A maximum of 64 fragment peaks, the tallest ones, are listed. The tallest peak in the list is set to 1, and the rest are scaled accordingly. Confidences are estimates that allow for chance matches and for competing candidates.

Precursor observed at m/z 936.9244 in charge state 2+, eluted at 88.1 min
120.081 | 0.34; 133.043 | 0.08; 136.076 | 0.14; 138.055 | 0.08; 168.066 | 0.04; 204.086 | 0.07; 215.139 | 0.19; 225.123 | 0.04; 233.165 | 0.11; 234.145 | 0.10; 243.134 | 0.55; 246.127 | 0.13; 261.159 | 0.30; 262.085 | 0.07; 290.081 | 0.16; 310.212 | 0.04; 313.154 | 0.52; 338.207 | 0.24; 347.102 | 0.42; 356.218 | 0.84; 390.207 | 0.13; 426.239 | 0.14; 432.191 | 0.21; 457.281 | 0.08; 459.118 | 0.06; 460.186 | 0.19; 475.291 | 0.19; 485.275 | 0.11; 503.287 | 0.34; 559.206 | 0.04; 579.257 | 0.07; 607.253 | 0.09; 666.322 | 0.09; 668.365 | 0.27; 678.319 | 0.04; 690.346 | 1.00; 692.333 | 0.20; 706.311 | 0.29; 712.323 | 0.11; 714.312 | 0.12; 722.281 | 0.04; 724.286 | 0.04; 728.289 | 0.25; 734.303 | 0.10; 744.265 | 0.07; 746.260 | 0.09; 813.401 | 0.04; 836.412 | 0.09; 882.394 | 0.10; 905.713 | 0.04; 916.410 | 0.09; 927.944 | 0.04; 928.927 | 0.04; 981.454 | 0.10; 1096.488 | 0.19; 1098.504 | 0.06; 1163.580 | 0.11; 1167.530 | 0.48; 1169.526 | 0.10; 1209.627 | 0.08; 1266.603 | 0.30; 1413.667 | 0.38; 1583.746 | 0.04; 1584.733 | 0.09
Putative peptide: C[Carbamidomethyl]EGLFVADVTDFEGWK
Confidence: 99%
Mods: carbamidomethylation on C1 | Chemical formula: C85H121N19O27S | Precursor mass error: -3.1 ppm | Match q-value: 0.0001 | Taxon: Homo sapiens | Measured neutral mass: 1871.834 Da | Peptide ends: one end was not made by the enzyme | Order not shown by the fragments: C1-E2, T10-D11, F12-E13, G14-K16
Matched peaks:
120.081 | 0.34 = immonium F; 133.043 | 0.08 = a_1; 136.076 | 0.14 = ?; 138.055 | 0.08 = ?; 168.066 | 0.04 = ?; 204.086 | 0.07 = ?; 215.139 | 0.19 = ?; 225.123 | 0.04 = ?; 233.165 | 0.11 = ?; 234.145 | 0.10 = ?; 243.134 | 0.55 = ?; 246.127 | 0.13 = ?; 261.159 | 0.30 = ?; 262.085 | 0.07 = a_2; 290.081 | 0.16 = b_2; 310.212 | 0.04 = ?; 313.154 | 0.52 = ?; 338.207 | 0.24 = ?; 347.102 | 0.42 = b_3; 356.218 | 0.84 = ?; 390.207 | 0.13 = y_3; 426.239 | 0.14 = ?; 432.191 | 0.21 = a_4; 457.281 | 0.08 = ?; 459.118 | 0.06 = ?; 460.186 | 0.19 = b_4; 475.291 | 0.19 = ?; 485.275 | 0.11 = ?; 503.287 | 0.34 = ?; 559.206 | 0.04 = ?; 579.257 | 0.07 = a_5; 607.253 | 0.09 = b_5; 666.322 | 0.09 = y_5; 668.365 | 0.27 = ?; 678.319 | 0.04 = ?; 690.346 | 1.00 = ?; 692.333 | 0.20 = ?; 706.311 | 0.29 = b_6; 712.323 | 0.11 = ?; 714.312 | 0.12 = ?; 722.281 | 0.04 = ?; 724.286 | 0.04 = ?; 728.289 | 0.25 = ?; 734.303 | 0.10 = ?; 744.265 | 0.07 = ?; 746.260 | 0.09 = ?; 813.401 | 0.04 = ?; 836.412 | 0.09 = ?; 882.394 | 0.10 = y_7; 905.713 | 0.04 = ?; 916.410 | 0.09 = ?; 927.944 | 0.04 = ?; 928.927 | 0.04 = ?; 981.454 | 0.10 = y_8; 1096.488 | 0.19 = y_9; 1098.504 | 0.06 = ?; 1163.580 | 0.11 = ?; 1167.530 | 0.48 = y_10; 1169.526 | 0.10 = ?; 1209.627 | 0.08 = ?; 1266.603 | 0.30 = y_11; 1413.667 | 0.38 = y_12; 1583.746 | 0.04 = y_14; 1584.733 | 0.09 = ?

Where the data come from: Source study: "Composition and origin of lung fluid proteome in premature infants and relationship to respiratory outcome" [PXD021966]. The origin of the sample is Homo sapiens. The sample: material: tracheal aspirate; clinical group: intubated premature infant with lung injury. The digestion used trypsin. Setup: Q Exactive, HCD.